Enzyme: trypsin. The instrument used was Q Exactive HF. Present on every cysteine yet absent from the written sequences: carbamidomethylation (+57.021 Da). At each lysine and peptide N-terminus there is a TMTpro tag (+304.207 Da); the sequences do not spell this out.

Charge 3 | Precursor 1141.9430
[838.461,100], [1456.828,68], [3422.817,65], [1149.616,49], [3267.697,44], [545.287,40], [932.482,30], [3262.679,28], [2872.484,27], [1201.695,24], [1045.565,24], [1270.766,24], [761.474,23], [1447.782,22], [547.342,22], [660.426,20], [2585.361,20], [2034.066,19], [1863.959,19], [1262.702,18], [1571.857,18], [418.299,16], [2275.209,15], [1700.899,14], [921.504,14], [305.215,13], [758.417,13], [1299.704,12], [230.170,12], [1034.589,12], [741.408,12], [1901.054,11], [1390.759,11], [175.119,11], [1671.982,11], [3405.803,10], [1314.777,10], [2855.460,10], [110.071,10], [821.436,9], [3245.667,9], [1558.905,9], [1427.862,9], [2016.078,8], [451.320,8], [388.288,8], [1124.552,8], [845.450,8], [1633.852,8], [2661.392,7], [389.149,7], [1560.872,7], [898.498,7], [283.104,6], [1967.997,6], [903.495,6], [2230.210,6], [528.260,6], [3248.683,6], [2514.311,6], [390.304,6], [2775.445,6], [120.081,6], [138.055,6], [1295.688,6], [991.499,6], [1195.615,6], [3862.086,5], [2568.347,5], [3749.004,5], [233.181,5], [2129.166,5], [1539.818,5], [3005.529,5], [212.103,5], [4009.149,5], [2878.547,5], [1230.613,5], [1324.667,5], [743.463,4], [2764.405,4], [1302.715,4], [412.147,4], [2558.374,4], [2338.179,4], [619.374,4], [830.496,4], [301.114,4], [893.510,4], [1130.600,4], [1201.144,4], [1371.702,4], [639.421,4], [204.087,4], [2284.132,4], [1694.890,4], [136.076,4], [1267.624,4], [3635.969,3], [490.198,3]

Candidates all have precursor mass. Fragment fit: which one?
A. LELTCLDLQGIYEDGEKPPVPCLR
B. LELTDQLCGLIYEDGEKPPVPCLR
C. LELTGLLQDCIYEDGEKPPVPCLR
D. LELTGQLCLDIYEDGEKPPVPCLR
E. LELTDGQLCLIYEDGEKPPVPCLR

A, LELTCLDLQGIYEDGEKPPVPCLR. Series b and y, matched ions: 26 for A, 20 for B, 19 for C, 19 for D and 20 for E.

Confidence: 0.99
Marked peaks:
136.076: Imm-Y
175.119: y1
305.215: cleaved tag
389.149: int(CLD)
390.304: a1
418.299: b1
490.198: int(TCLD)
528.260: y4-NH3
545.287: y4
547.342: b2
619.374: int(GEK)
660.426: b3
741.408: y6
743.463: b4-H2O
761.474: b4
821.436: y7-NH3
838.461: y7
893.510: a5
903.495: b5-H2O
921.504: b5
932.482: y13++
1034.589: b6
1149.616: b7
1195.615: y18++
1262.702: b8
1270.766: y8
1390.759: b9
1447.782: b10
1456.828: y10
1560.872: b11
1571.857: y11
1700.899: y12
1863.959: y13
1967.997: b14
2034.066: y15
2275.209: y17
2568.347: b17-H2O
2764.405: y21